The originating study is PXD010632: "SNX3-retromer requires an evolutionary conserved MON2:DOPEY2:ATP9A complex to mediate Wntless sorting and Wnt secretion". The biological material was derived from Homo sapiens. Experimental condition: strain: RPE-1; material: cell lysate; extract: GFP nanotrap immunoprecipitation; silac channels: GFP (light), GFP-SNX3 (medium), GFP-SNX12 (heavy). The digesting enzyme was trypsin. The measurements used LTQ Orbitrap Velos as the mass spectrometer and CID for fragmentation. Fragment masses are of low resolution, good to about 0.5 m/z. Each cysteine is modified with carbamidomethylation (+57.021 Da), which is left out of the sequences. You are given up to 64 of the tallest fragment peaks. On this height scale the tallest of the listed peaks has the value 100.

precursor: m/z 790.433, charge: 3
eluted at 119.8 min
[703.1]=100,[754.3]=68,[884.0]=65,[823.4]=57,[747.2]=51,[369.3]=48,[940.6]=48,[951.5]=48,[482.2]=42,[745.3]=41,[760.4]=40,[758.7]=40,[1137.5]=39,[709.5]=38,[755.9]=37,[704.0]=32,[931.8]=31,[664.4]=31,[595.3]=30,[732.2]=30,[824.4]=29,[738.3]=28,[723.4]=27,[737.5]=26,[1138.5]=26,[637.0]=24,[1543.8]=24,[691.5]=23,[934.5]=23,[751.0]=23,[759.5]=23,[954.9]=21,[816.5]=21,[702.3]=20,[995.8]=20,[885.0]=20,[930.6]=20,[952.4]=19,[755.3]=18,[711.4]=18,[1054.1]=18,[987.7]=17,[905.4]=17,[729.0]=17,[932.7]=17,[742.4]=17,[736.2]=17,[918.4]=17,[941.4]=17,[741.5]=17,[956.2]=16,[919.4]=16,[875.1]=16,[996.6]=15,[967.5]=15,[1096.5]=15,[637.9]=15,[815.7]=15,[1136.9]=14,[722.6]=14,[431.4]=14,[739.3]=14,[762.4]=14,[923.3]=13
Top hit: FDVQLK[Label:13C(6)15N(2)]DLEK[Label:13C(6)15N(2)]WQNNLLPSR[Label:13C(6)15N(4)]
Confidence: near certain
Modified residues: a heavy SILAC label on K6, a heavy SILAC label on K10 and a heavy SILAC label on R19 | Elemental formula: C88[13C]18H167N21[15N]8O31 | Calculated monoisotopic mass: 2368.2749 Da | Intensity explained: 44% | Bonds covered: 15 of 18 | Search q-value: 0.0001 | From protein: Small ribosomal subunit protein uS8 (RPS15A, P62244) | Position in protein: 79-97 | Organism: Homo sapiens | Order not shown by the fragments: V3-Q4, K6-D7, P17-S18
Fragment ions: {"y3": 369.3, "y4": 482.2, "y5": 595.3, "y17^3": 703.1, "y6": 709.5, "a6": 711.4, "b18^3": 729.0, "y18^3": 741.5, "y12^2": 758.7, "y7": 823.4, "y7 isotope": 824.4, "y14-18^2": 875.1, "y14^2": 884.0, "y8-17": 934.5, "y15^2": 940.6, "y8": 951.5, "y8 isotope": 952.4, "b8": 967.5, "y17^2": 1054.1, "b9": 1096.5, "y9": 1137.5, "y9 isotope": 1138.5}